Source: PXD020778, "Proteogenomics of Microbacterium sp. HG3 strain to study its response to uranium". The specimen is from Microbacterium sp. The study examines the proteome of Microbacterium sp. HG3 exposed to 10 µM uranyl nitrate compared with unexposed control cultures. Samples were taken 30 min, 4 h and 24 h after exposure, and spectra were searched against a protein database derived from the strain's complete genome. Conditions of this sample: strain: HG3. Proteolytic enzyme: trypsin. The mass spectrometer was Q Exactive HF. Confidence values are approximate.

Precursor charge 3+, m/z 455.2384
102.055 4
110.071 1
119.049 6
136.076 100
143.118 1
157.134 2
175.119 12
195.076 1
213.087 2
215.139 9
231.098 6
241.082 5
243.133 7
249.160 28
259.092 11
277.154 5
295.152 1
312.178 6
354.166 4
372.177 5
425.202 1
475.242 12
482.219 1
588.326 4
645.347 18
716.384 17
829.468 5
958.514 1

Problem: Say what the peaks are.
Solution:
175.119 → y1
312.178 → y2
475.242 → y3
588.326 → y4
645.347 → y5
716.384 → y6
829.468 → y7
958.514 → y8
277.154 → b2
295.152 → y2-NH3
249.160 → a2
215.139 → LE-CO internal
231.098 → EE-CO internal
241.082 → EE-H2O internal
243.133 → LE internal
259.092 → EE internal
354.166 → LEE-H2O internal
372.177 → LEE internal
102.055 → imm. E
110.071 → imm. H
136.076 → imm. Y

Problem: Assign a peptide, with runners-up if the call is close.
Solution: YLEELAGLYHR 99%

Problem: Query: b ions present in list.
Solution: b2.

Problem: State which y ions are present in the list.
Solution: y1, y2, y3, y4, y5, y6, y7 and y8.